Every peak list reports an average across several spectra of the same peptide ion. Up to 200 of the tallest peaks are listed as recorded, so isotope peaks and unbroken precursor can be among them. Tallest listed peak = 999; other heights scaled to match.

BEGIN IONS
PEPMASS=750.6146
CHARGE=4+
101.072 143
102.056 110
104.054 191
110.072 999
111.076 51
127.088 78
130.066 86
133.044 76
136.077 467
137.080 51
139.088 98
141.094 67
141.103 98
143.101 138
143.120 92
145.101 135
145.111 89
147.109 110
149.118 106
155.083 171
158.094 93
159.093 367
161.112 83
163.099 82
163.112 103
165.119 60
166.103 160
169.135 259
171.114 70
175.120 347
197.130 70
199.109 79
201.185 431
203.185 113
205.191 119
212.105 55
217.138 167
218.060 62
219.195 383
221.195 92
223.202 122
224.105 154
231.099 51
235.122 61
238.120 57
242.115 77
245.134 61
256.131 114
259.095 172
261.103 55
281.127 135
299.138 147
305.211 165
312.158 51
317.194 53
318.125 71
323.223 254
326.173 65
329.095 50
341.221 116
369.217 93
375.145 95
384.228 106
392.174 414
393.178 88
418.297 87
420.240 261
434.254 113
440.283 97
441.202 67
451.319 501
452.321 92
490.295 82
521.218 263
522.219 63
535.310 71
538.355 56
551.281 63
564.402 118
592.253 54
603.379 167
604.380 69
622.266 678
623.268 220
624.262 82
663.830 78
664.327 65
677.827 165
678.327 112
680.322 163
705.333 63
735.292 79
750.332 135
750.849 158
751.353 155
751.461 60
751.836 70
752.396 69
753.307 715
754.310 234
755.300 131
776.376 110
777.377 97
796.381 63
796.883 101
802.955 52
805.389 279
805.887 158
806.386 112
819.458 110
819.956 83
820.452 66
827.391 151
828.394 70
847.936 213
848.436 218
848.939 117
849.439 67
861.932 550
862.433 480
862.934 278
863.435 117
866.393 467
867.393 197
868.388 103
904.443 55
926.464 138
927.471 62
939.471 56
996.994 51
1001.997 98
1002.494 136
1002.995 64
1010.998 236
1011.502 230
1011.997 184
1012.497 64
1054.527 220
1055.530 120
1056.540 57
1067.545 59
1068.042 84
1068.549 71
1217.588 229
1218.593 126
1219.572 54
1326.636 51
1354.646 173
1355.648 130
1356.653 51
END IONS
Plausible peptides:
* (itraq8)-DMEFVQYHPTGLPGSGILMTEGC(cam)R | 99%
PTMs: an iTRAQ 8-plex tag on the N-terminus and carbamidomethylation on C23
Elemental formula: C123[13C]7H203N34[15N]O40S3
Calculated mass: 2998.4294 Da
Explained intensity: 63%
Cleavages seen: 17 of 23
Protein's organism: Escherichia coli
Annotation: y(1) (175.120), y(3) (392.174), y(4) (521.218), y(5) (622.266), y(6) (753.307), y(7) (866.393), b(1) (420.240), b(2) (551.281), b(3) (680.322), b(4) (827.391), b(5) (926.464), b(6) (1054.527), b(7) (1217.588), b(8) (1354.646), b(8)++ (677.827), b(11)++ (805.389), b(12)++ (861.932), b(16)++ (1010.998), b(17)++ (1067.545), y(1)-NH3 (158.094), y(2)-NH3 (318.125), y(3)-NH3 (375.145), y(6)-H2O (735.292), b(11)-H2O++ (796.381), b(11)-NH3++ (796.883), b(16)-H2O++ (1001.997), b(16)-NH3++ (1002.494), a(8) (1326.636), int. PG-CO (127.088), int. GL-CO (143.120), int. PG (155.083), int. GL (171.114), int. PT (199.109), int. LM-CO (217.138), int. GC(cam) (218.060), int. PGS-H2O (224.105), int. TE (231.099), int. HP (235.122), int. PTG-H2O (238.120), int. PGS (242.115), int. LM (245.134), int. PTG (256.131), int. PGSG (299.138), int. PTGL (369.217), imm. Q (101.072), imm. E (102.056), imm. M (104.054), imm. H (110.072), imm. C(cam) (133.044), imm. Y (136.077), whole tag (305.211), imm. H 13C (111.076), imm. Y 13C (137.080), y(3) 13C (393.178), y(4) 13C (522.219), y(5) 13C (623.268), y(5) 13C2 (624.262), b(8)++ 13C (678.327), y(6) 13C (754.310), y(6) 13C2 (755.300), b(11)++ 13C (805.887), b(11)++ 13C2 (806.386), b(4) 13C (828.394), b(12)++ 13C (862.433), b(12)++ 13C2 (862.934), b(12)++ 13C3 (863.435), y(7) 13C (867.393), y(7) 13C2 (868.388), b(5) 13C (927.471), b(16)-NH3++ 13C (1002.995), b(16)++ 13C (1011.502), b(16)++ 13C2 (1011.997), b(16)++ 13C3 (1012.497), b(6) 13C (1055.530), b(6) 13C2 (1056.540), b(17)++ 13C (1068.042), b(17)++ 13C2 (1068.549), b(7) 13C (1218.593), b(8) 13C (1355.648), b(8) 13C2 (1356.653)

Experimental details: The biological source of the sample is Escherichia coli. Fragmented using HCD.